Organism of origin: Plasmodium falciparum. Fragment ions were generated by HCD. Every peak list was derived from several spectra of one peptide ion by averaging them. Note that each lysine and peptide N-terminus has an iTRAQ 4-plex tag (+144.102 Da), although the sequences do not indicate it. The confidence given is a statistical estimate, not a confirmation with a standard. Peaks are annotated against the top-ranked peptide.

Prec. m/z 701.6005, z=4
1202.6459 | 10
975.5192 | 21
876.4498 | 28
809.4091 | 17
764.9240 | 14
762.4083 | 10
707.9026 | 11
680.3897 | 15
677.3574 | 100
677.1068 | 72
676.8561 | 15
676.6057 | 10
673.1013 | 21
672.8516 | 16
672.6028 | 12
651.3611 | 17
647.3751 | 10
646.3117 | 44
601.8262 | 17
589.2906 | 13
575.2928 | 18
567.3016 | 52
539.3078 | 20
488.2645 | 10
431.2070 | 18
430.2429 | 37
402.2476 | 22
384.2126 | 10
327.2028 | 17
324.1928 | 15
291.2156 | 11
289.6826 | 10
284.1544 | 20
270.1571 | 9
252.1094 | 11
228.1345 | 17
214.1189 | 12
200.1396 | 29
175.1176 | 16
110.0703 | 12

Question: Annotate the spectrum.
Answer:
175.1176 → y1
289.6826 → y3++
430.2429 → b3
567.3016 → b4
284.1544 → b4++
680.3897 → b5
384.2126 → b6++
589.2906 → b10++
646.3117 → b11++
431.2070 → b11+++
809.4091 → b14++
647.3751 → y4-H3PO4
324.1928 → y4-H3PO4++
762.4083 → y5-H3PO4
876.4498 → y6-H3PO4
975.5192 → y7-H3PO4
488.2645 → y7-H3PO4++
1202.6459 → y9-H3PO4
601.8262 → y9-H3PO4++
651.3611 → y10-H3PO4++
707.9026 → y11-H3PO4++
764.9240 → y12-H3PO4++
402.2476 → a3
539.3078 → a4
677.1068 → parent-H3PO4++++
200.1396 → internal-NL-CO
214.1189 → internal-VN
228.1345 → internal-NL
252.1094 → internal-HN
327.2028 → internal-NLV
110.0703 → immonium H
677.3574 → parent-H3PO4++++ isotope

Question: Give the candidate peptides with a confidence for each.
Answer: {"DGLHISEGSHNLVNIVNDS[Phospho]MKR": "99%"}